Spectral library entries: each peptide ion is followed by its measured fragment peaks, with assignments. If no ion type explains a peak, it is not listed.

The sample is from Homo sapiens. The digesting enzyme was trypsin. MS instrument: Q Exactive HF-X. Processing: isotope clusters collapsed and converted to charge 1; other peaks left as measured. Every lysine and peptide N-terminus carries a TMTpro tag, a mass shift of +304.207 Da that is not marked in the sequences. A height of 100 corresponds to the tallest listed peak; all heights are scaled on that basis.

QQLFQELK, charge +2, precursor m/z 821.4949
BEGIN PEAKS
(120.081, 10) (immonium F),
(214.155, 3) (int. QL-CO),
(242.150, 3) (int. QL),
(258.109, 5) (int. QE),
(276.135, 6) (int. FQ),
(305.214, 40) (cleaved tag),
(353.182, 4) (int. QEL-H2O),
(371.191, 3) (int. QEL),
(389.218, 5) (int. QLF),
(405.177, 5) (int. FQE),
(405.278, 20) (a1),
(433.273, 70) (b1),
(451.320, 79) (y1),
(518.262, 2) (int. LFQE),
(533.338, 14) (a2),
(561.333, 79) (b2),
(564.405, 41) (y2),
(646.422, 20) (a3),
(674.417, 63) (b3),
(675.434, 5) (y3-H2O),
(693.448, 26) (y3),
(803.500, 5) (y4-H2O),
(804.477, 10) (y4-NH3),
(812.983, 6) (p-NH3++),
(921.550, 7) (a5),
(949.545, 39) (b5),
(968.575, 37) (y5),
(1050.589, 8) (a6),
(1061.559, 4) (b6-NH3),
(1078.587, 48) (b6),
(1081.658, 15) (y6),
(1163.676, 4) (a7),
(1174.649, 3) (b7-NH3),
(1191.670, 15) (b7),
(1209.718, 11) (y7),
(1641.980, 100) (p)
END PEAKS
Probability correct: 0.99

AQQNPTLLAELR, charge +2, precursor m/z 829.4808
BEGIN PEAKS
(112.087, 3) (immonium R-NH3),
(158.092, 10) (y1-NH3),
(175.119, 63) (y1),
(271.176, 11) (y2-NH3),
(288.203, 75) (y2),
(294.182, 8) (int. PTL-H2O),
(305.214, 15) (cleaved tag),
(312.192, 11) (int. PTL),
(314.171, 6) (int. LAE),
(348.256, 17) (a1),
(371.168, 4) (int. QQN),
(376.252, 46) (b1),
(417.246, 5) (y3),
(425.276, 6) (int. PTLL),
(476.316, 5) (a2),
(488.283, 13) (y4),
(504.311, 21) (b2),
(601.366, 11) (y5),
(604.375, 6) (a3),
(625.356, 7) (int. PTLLAE),
(632.369, 26) (b3),
(714.453, 10) (y6),
(718.419, 8) (a4),
(729.387, 4) (b4-NH3),
(746.412, 55) (b4),
(815.498, 4) (y7),
(895.525, 6) (y8-NH3),
(912.552, 71) (y8),
(926.501, 21) (b6-H2O),
(944.514, 13) (b6),
(1009.567, 11) (y9-NH3),
(1026.595, 30) (y9),
(1039.587, 18) (b7-H2O),
(1057.597, 9) (b7),
(1137.628, 9) (y10-NH3),
(1154.653, 26) (y10),
(1265.687, 7) (y11-NH3),
(1282.713, 28) (y11),
(1657.957, 100) (p)
END PEAKS
Probability correct: 0.99

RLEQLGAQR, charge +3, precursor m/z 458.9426
BEGIN PEAKS
(112.087, 19) (immonium R-NH3),
(157.108, 3) (y1-H2O),
(158.093, 18) (y1-NH3),
(175.119, 64) (y1),
(231.161, 6) (b1++),
(242.150, 2) (int. LGA),
(286.151, 12) (y2-NH3),
(303.178, 6) (y2),
(305.214, 5) (cleaved tag),
(343.712, 2) (b3-NH3++),
(353.182, 3) (int. LEQ-H2O),
(357.189, 3) (y3-NH3),
(371.192, 3) (int. LEQ),
(374.215, 4) (y3),
(414.210, 6) (y4-NH3),
(431.237, 44) (y4),
(472.797, 2) (b5++),
(527.294, 5) (y5-NH3),
(544.321, 22) (y5),
(557.374, 15) (b2-NH3),
(655.352, 13) (y6-NH3),
(672.379, 28) (y6),
(686.416, 12) (b3-NH3),
(703.443, 12) (b3),
(783.410, 3) (y7-H2O),
(801.422, 20) (y7),
(803.507, 3) (a4),
(814.477, 6) (b4-NH3),
(831.502, 12) (b4),
(897.482, 2) (y8-NH3),
(914.508, 44) (y8),
(973.611, 3) (a6),
(1001.608, 33) (b6),
(1044.650, 18) (a7),
(1072.646, 17) (b7),
(1374.814, 100) (p)
END PEAKS
Probability correct: 0.99

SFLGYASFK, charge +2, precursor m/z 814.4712
BEGIN PEAKS
(120.081, 15) (immonium F),
(136.076, 9) (immonium Y),
(305.214, 67) (cleaved tag),
(364.251, 17) (a1),
(392.247, 86) (b1),
(451.320, 100) (y1),
(511.320, 24) (a2),
(521.306, 15) (b2-H2O),
(539.316, 62) (b2),
(598.390, 37) (y2),
(624.405, 21) (a3),
(652.400, 58) (b3),
(685.421, 56) (y3),
(709.421, 54) (b4),
(756.458, 41) (y4),
(844.490, 42) (a5),
(872.485, 63) (b5),
(915.526, 8) (a6),
(919.522, 14) (y5),
(943.522, 50) (b6),
(976.544, 49) (y6),
(1002.558, 8) (a7),
(1012.542, 13) (b7-H2O),
(1030.553, 25) (b7),
(1089.628, 23) (y7),
(1149.625, 6) (a8),
(1159.617, 9) (b8-H2O),
(1177.623, 5) (b8),
(1236.699, 10) (y8),
(1627.936, 52) (p)
END PEAKS
Probability correct: 0.99